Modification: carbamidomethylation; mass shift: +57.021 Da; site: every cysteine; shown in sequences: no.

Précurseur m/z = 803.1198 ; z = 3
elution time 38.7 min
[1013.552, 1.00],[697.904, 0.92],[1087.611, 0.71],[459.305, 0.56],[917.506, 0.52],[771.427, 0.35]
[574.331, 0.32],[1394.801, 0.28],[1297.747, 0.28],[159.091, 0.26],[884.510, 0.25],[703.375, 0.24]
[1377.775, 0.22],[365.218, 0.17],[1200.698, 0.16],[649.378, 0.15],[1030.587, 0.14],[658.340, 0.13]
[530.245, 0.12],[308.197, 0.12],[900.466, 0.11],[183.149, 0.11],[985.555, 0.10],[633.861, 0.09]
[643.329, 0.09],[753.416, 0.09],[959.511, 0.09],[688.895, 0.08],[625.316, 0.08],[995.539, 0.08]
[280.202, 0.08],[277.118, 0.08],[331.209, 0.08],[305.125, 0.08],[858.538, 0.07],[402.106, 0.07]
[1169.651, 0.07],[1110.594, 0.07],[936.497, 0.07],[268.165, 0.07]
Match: KITEADLIEPPIGIITEN(deam)GVRK (0.98)
Modifications: deamidation on N18
Elemental formula: C107H183N27O35
Calculated monoisotopic mass: 2406.3370 Da
Precursor error: +0.2 ppm
Share of listed intensity explained: 81%
Cleavages seen: 12 of 21
Source protein: Malate synthase (Fjoh_1738, A5FJ45)
Residues: 407-428
Organism: Flavobacterium johnsoniae
Measured neutral mass: 2406.338 Da
Fragment annotation: 459.305 y4 | 574.331 y5 | 703.375 y6 | 917.506 y8 | 1030.587 y9 | 1087.611 y10 | 1200.698 y11 | 1297.747 y12 | 649.378 y12^2+ | 1394.801 y13 | 697.904 y13^2+ | 658.340 b6 | 771.427 b7 | 884.510 b8 | 1013.552 b9 | 1377.775 b13 | 688.895 y13-18^2+ | 753.416 b7-18 | 995.539 b9-18 | 985.555 a9 | 268.165 internal PIG | 308.197 internal PPI | 365.218 internal PPIG

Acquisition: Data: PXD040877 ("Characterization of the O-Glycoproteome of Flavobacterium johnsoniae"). organism=Flavobacterium johnsoniae UW101. Sample conditions: strain: UW101; extract: SDS-PAGE gel bands, trypsin digest. The proteins were cleaved with trypsin. Spectra were acquired on Orbitrap Fusion Lumos.